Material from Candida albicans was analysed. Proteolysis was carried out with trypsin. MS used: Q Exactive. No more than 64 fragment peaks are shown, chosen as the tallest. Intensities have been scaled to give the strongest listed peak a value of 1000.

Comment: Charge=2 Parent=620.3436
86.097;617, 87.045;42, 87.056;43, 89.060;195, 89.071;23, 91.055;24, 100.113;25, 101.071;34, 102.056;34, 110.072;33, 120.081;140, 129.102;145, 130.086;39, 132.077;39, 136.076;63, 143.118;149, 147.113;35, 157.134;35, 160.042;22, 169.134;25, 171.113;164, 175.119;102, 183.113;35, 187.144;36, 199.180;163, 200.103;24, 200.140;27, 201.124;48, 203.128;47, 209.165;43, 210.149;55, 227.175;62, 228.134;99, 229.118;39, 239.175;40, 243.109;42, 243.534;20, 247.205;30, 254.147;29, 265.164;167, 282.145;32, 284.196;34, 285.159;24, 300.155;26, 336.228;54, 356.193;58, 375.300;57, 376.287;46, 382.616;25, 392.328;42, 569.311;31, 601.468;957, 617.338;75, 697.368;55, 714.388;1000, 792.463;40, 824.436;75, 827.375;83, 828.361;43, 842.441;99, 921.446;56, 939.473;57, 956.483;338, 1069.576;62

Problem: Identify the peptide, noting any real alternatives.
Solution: AVINQPNSQIR
How sure: 0.99
Lower-ranked matches: none found

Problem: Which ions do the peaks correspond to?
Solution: 175.12 is y(1), 617.34 is y(5), 714.39 is y(6), 842.44 is y(7), 956.48 is y(8), 1069.58 is y(9), 171.11 is b(2), 284.20 is b(3), 824.44 is b(8), 697.37 is y(6)-NH3, 939.47 is y(8)-NH3, 143.12 is a(2), 200.14 is internal IN-CO, 228.13 is internal IN, 243.11 is internal NQ, 356.19 is internal INQ, 86.10 is imm L/I, 87.06 is imm N, 101.07 is imm Q